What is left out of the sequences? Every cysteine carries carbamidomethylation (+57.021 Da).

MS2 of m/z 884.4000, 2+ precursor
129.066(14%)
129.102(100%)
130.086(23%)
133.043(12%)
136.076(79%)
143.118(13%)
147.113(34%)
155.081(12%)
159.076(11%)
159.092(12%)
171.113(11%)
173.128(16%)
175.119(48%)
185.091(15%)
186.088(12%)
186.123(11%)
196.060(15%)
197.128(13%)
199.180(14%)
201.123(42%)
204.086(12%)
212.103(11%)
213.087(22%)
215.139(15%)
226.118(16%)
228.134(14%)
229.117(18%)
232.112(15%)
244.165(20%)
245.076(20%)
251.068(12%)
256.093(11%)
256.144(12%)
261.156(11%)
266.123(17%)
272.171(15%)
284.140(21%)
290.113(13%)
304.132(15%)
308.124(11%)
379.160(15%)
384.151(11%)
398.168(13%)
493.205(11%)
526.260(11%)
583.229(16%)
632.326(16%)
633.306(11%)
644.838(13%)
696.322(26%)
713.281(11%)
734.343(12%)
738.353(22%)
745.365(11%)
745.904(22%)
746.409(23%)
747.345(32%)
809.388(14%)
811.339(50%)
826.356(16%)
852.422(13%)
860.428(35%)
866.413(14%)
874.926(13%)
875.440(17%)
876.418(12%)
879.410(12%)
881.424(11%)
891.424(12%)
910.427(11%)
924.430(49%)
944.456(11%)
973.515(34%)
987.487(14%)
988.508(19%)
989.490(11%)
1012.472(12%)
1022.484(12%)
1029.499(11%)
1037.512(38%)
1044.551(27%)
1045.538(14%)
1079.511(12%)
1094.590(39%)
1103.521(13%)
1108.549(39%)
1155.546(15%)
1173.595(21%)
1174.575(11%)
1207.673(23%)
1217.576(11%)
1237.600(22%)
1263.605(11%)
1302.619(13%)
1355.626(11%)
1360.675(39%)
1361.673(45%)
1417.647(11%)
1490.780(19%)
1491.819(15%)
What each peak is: b2 (129.07) | C(cam) immonium (133.04) | y1 (175.12) | b3 (186.09) | b5-H2O (384.15) | y4 (583.23) | y5 (696.32) | b8-H2O (713.28) | y6-CH4SO (747.35) | y6 (811.34) | b9-H2O (826.36) | y7-CH4SO (860.43) | y7 (924.43) | y8-CH4SO (973.52) | y8 (1037.51) | y9-CH4SO (1044.55) | y9 (1108.55) | y10-CH4SO (1173.60) | y10 (1237.60)
Suggested sequence: GAGTDEEALIDIM(ox)CTR
Match confidence: 0.99
Elemental formula: C70H118N20O29S2; Precursor error: +2.2 ppm; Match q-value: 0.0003; Precursor neutral mass: 1766.785 Da; Residues the ladder does not order: G1-A2, T4-E6, M13-T15

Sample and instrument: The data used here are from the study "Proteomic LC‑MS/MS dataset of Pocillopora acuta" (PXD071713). The sample originates from Pocillopora acuta. The sample: material: whole larvae (pool of 10); time: stage 4 settler. Proteins were cut into peptides with trypsin. Acquisition details: instrument Q Exactive HF, fragmentation HCD.